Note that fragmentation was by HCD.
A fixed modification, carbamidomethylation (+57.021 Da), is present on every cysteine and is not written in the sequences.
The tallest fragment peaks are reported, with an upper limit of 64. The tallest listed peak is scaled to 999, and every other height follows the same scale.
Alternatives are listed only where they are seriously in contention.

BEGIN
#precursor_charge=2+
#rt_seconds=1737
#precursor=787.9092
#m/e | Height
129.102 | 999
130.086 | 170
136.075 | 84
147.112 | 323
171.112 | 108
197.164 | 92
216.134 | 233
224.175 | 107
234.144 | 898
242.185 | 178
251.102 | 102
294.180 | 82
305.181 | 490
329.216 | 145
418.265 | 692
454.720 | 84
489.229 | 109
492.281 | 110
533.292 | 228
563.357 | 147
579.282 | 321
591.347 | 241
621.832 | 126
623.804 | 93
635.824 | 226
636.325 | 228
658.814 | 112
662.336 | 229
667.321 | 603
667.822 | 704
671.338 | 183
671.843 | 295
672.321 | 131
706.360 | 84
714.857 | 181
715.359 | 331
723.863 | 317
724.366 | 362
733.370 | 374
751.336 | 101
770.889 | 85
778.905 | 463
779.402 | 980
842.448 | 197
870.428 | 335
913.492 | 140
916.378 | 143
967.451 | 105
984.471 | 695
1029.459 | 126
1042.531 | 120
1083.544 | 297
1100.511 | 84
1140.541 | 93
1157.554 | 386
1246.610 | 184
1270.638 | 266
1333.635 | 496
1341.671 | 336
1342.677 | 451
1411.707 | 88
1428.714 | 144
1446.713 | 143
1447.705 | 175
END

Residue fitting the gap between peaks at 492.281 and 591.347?
Gap 99.066: valine (V), residue mass 99.068.

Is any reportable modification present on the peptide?
Nope.

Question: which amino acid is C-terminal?
The residue is lysine (K).

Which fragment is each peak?
147.112 y1
234.144 y2
305.181 y3
418.265 y4
533.292 y5
662.336 y6
733.370 y7
870.428 y8
984.471 y9
1083.544 y10
1246.610 y11
623.804 y11^2
1333.635 y12
667.321 y12^2
1446.713 y13
723.863 y13^2
242.185 b2
329.216 b3
492.281 b4
591.347 b5
842.448 b7
913.492 b8
1042.531 b9
1157.554 b10
579.282 b10^2
1270.638 b11
635.824 b11^2
1341.671 b12
671.338 b12^2
1428.714 b13
714.857 b13^2
129.102 y1-H2O
130.086 y1-NH3
216.134 y2-H2O
715.359 y7-H2O
967.451 y9-NH3
658.814 y12-NH3^2
224.175 b2-H2O
563.357 a5
778.905 p-H2O^2
779.402 p-NH3^2
251.102 SY internal
136.075 Y immonium
636.325 b11^2 M+1
667.822 y12^2 M+1
671.843 b12^2 M+1
724.366 y13^2 M+1
1342.677 b12 M+1
1447.705 y13 M+1

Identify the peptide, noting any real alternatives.
KLSYVNHAEDLASK
Probability correct: 0.99

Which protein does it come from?
Cyclin-dependent kinase 14 (CDK14, O94921), residues 385 to 398.

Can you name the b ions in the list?
b2, b3, b4, b5, b7, b8, b9, b10, b11, b12 and b13.

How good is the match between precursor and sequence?
The mass error is -3.9 ppm, as the calculated m/z is 787.9123.